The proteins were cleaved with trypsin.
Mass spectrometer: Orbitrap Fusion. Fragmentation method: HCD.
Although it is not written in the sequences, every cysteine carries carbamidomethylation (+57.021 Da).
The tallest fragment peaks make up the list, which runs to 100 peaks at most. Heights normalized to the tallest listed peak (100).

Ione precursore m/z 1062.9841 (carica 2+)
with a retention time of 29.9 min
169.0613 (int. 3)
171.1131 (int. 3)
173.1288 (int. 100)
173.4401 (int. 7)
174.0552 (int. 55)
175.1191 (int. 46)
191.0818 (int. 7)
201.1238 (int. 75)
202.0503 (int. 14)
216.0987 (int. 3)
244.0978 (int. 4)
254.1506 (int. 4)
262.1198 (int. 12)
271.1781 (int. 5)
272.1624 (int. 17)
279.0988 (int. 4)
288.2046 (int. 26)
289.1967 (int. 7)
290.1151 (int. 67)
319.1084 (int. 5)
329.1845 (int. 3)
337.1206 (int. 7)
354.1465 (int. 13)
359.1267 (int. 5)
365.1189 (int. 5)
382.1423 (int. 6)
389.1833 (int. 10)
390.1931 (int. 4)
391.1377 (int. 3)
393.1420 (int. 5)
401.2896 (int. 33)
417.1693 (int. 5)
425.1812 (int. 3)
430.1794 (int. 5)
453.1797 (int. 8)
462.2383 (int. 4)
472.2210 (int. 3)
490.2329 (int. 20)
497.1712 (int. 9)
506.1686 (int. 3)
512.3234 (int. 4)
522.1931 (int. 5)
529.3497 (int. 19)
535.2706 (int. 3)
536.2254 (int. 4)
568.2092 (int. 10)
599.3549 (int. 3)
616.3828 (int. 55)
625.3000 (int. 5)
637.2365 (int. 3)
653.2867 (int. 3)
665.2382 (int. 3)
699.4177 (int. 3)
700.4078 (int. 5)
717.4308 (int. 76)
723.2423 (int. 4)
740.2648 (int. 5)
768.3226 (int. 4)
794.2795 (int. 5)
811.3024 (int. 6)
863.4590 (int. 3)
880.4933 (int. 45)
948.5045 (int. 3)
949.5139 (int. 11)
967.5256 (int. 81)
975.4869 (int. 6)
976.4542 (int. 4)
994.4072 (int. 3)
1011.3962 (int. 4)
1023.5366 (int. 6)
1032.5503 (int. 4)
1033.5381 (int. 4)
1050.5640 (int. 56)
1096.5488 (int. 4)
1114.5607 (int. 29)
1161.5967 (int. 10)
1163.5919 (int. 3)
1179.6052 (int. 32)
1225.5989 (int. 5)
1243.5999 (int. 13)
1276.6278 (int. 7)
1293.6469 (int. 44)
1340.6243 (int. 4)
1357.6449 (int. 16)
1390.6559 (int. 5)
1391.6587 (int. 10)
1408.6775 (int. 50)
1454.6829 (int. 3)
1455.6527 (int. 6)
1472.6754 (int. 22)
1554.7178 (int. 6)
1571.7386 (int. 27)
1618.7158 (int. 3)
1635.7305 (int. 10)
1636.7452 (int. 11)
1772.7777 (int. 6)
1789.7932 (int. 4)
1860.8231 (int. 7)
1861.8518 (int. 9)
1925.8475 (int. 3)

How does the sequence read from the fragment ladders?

Precursor: m/z 1062.9841; charge: 2+; neutral mass: 2123.954 Da.

Starting from water plus a proton (19.018), the y series reads from the C-terminus:
y1 175.1191: +156.1013 = R
y2 288.2046: +113.0855 = L/I
y3 401.2896: +113.0850 = L/I
y4 529.3497: +128.0601 = Q
y5 616.3828: +87.0331 = S
y6 717.4308: +101.0480 = T
y7 880.4933: +163.0625 = Y
y8 967.5256: +87.0323 = S
y9 1114.5607: +147.0351 = M(+15.99)
y10 1243.5999: +129.0392 = E
y11 1357.6449: +114.0450 = N
y12 1472.6754: +115.0305 = D
y13 1635.7305: +163.0551 = Y
Mass difference, last y ion to MH+: 489.23 = a gap, not read here

In the b series, reading runs from the N-terminus and begins at a proton (1.007):
b2 201.1238: +200.1165 = perhaps L/I + S, or T + V (order unknown)
b3 272.1624: +71.0386 = A
b(n) 490.2329: +218.0705 = perhaps A + M(+15.99), or M + S (order unknown)
b(n) 653.2867: +163.0538 = Y
b(n) 768.3226: +115.0359 = D
b(n) 1011.3962: +243.0736 = perhaps D + Q, or E + N (order unknown)

Sequence with mass gaps: <200.1165>A<218.0705>YDNEM[+15.9949]SYTSQLLR. L is written for L/I.

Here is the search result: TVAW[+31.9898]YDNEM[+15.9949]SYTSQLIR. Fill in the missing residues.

TV weighs 200.116, for the gap of 200.1165.
W[+31.9898] weighs 218.069, for the gap of 218.0705.
Its calculated mass is 2123.947 Da, and the precursor gives 2123.954.

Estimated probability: 0.90
Assignments:
int. VA 171.1131
a2 173.1288
y1 175.1191
b2 201.1238
int. SQ 216.0987
b3-H2O 254.1506
int. AW[+31.9898]-CO 262.1198
y2-NH3 271.1781
b3 272.1624
int. YD 279.0988
y2 288.2046
int. AW[+31.9898] 290.1151
int. SQL 329.1845
int. W[+31.9898]Y-CO 354.1465
int. W[+31.9898]Y 382.1423
int. VAW[+31.9898] 389.1833
int. YDN 393.1420
y3 401.2896
int. AW[+31.9898]Y 453.1797
a4 462.2383
b4-H2O 472.2210
b4 490.2329
int. W[+31.9898]YD 497.1712
y4-NH3 512.3234
y4 529.3497
int. AW[+31.9898]YD 568.2092
y5-NH3 599.3549
y5 616.3828
a5 625.3000
b5 653.2867
y6-H2O 699.4177
y6-NH3 700.4078
y6 717.4308
b6 768.3226
y7-NH3 863.4590
y7 880.4933
y8-H2O 949.5139
y8 967.5256
b8 1011.3962
y9-CH4SO 1050.5640
y9-H2O 1096.5488
y9 1114.5607
y10-CH4SO 1179.6052
y10-H2O 1225.5989
y10 1243.5999
y11-CH4SO 1293.6469
y11-NH3 1340.6243
y11 1357.6449
y12-CH4SO 1408.6775
y12-H2O 1454.6829
y12-NH3 1455.6527
y12 1472.6754
y13-CH4SO 1571.7386
y13-NH3 1618.7158
y13 1635.7305
y13+i 1636.7452